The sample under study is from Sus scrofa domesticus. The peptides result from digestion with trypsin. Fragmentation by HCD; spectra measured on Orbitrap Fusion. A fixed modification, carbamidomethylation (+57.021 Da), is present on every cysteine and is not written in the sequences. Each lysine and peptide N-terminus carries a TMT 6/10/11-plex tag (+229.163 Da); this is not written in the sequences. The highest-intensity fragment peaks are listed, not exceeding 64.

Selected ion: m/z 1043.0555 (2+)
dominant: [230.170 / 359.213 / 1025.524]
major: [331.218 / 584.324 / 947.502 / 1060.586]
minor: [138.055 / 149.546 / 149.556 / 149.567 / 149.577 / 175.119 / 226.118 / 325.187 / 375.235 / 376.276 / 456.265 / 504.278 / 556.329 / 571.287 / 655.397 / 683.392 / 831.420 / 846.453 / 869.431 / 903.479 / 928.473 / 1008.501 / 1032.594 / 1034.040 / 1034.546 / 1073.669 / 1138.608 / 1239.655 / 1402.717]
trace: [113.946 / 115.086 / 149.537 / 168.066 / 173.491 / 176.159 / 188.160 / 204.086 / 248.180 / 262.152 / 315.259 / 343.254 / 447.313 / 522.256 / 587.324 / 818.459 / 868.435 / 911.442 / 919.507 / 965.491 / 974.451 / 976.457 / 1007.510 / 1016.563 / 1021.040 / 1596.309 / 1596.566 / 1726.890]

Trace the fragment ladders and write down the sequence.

From precursor m/z 1043.0555 and charge 2+, the neutral mass comes to 2084.096 Da.

y ladder as read from the C-terminus, with water plus a proton (19.018) as the base:
y1 175.119: +156.101 = R
y2 262.152: +87.033 = S
y3 375.235: +113.083 = L/I
y4 504.278: +129.043 = E
y? 831.420: +327.142 = a gap that this step does not resolve
y? 928.473: +97.053 = P
y? 1025.524: +97.051 = P
y? 1138.608: +113.084 = L/I
y? 1239.655: +101.047 = T
y? 1402.717: +163.062 = Y
y? 1726.890: +324.173 = a gap that this step does not resolve
Delta mass, final y ion to intact peptide (MH+): 358.21 = E with the terminal +229.16

b ladder from the N-terminus, baseline proton = 1.007:
b1 359.213: +358.206 = E with the terminal +229.16
b2 456.265: +97.052 = P
b3 584.324: +128.059 = Q
b4 683.392: +99.068 = V
b5 846.453: +163.061 = Y
b6 947.502: +101.049 = T
b7 1060.586: +113.084 = L/I

From these steps alone: EPQVYTLPP(327.142 Da)ELSR. L = Leu or Ile.

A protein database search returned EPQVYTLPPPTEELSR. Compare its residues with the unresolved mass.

Gap 327.142 -> PTE (327.143)
Total: 2084.099 Da calculated, 2084.096 Da from the precursor.

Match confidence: 99%
Fragment ions:
  175.12 y(1)+
  226.12 PQ internal
  230.17 cleaved tag
  262.15 y(2)+
  325.19 PQV internal
  331.22 a(1)+
  359.21 b(1)+
  375.24 y(3)+
  456.27 b(2)+
  504.28 y(4)+
  522.26 PPPTE internal
  556.33 a(3)+
  584.32 b(3)+
  655.40 a(4)+
  683.39 b(4)+
  818.46 a(5)+
  831.42 y(7)+
  846.45 b(5)+
  911.44 y(8)-NH3+
  919.51 a(6)+
  928.47 y(8)+
  947.50 b(6)+
  1007.51 y(9)-H2O+
  1008.50 y(9)-NH3+
  1025.52 y(9)+
  1032.59 a(7)+
  1034.55 precursor-NH3++
  1060.59 b(7)+
  1138.61 y(10)+
  1239.66 y(11)+
  1402.72 y(12)+
  1726.89 y(15)+